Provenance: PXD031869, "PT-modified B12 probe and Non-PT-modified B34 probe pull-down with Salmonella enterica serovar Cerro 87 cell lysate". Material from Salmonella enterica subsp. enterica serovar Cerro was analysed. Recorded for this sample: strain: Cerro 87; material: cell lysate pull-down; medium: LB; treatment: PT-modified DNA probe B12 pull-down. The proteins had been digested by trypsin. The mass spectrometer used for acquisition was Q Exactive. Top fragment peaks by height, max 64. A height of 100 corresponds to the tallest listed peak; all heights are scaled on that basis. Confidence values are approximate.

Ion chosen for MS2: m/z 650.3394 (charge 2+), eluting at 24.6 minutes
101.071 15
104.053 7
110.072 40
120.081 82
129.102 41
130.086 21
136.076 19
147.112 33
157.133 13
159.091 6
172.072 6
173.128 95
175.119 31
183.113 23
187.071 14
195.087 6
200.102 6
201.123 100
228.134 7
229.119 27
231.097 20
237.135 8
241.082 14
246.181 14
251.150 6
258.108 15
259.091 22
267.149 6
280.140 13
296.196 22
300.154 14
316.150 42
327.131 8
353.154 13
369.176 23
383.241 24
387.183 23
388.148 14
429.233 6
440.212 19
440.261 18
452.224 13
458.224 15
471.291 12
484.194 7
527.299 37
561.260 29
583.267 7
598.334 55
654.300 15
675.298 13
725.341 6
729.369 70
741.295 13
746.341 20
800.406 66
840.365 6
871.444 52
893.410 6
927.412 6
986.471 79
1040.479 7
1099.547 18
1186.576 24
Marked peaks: [(201.12, "b2"), (173.13, "a2"), (986.47, "y10"), (729.37, "y7"), (800.41, "y8"), (598.33, "y6"), (871.44, "y9"), (316.15, "internal SLD"), (129.10, "y1-H2O"), (110.07, "imm H"), (527.30, "y5"), (147.11, "y1"), (229.12, "internal LD"), (1186.58, "y12"), (383.24, "y3"), (183.11, "b2-H2O"), (296.20, "b3-H2O"), (130.09, "y1-NH3"), (440.26, "y4"), (1099.55, "y11"), (258.11, "internal DAA"), (246.18, "y2"), (187.07, "internal DA"), (300.15, "internal LDA"), (353.15, "internal ASGH"), (237.14, "internal HV"), (104.05, "imm M"), (429.23, "b4"), (195.09, "internal GH")]
Plausible peptides:
#1 ISLDAAMASGHVK [very strong, 99%]
PTMs: none
Chemical formula: C55H94N16O18S
Theoretical neutral mass: 1298.6653 Da
Mass error: -0.8 ppm
Share of listed intensity explained: 65%
Backbone bonds with an ion: 12 of 12
Neutral mass: 1298.664 Da
Stretches of unproven order: none